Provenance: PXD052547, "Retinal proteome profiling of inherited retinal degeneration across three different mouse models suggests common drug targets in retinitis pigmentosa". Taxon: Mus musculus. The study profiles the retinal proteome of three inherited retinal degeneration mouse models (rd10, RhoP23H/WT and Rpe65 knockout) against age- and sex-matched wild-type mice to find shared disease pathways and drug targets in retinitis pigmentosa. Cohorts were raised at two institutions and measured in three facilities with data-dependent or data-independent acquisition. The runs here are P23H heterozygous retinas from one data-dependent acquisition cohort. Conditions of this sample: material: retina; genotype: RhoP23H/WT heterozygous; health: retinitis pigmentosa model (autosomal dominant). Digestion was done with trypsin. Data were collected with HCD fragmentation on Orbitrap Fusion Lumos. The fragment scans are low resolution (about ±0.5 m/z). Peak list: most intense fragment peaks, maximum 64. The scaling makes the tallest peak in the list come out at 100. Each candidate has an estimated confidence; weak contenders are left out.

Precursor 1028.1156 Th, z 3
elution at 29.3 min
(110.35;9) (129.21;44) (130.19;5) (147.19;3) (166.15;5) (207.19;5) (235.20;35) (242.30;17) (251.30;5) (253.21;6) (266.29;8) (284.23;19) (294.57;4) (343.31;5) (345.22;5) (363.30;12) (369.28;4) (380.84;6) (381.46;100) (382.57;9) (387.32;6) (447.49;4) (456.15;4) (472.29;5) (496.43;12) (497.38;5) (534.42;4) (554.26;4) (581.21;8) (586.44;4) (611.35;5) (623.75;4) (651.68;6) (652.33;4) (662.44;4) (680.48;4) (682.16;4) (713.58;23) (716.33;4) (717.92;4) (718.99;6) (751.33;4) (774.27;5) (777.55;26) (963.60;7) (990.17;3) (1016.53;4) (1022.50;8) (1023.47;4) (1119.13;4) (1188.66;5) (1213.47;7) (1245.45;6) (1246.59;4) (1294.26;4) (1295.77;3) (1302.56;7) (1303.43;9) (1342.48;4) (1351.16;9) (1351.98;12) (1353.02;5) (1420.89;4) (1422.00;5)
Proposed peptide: LKTENAGDQHGGGGGGGSGAAGGGGGENYDDPHK via the M+1 peak
Confidence in the match: moderate
Also possible: LKTENAGDQ[Deamidated]HGGGGGGGSGAAGGGGGENYDDPHK [very low]
Observed mass: 3081.325 Da (M+1 peak)
Marked peaks (first sequence): 110.35 immonium H, 129.21 y(1)-18, 147.19 y(1), 242.30 b(2), 266.29 y(2)-18, 284.23 y(2), 343.31 b(3), 363.30 y(3)-18, 381.46 y(3), 382.57 y(3) M+1, 472.29 b(4), 496.43 y(4), 497.38 y(4) M+1, 586.44 b(5), 611.35 y(5), 718.99 b(16)^2, 774.27 y(6), 1188.66 y(11), 1245.45 y(12), 1246.59 y(12) M+1, 1302.56 y(13), 1351.16 b(31)^2, 1420.89 y(32)^2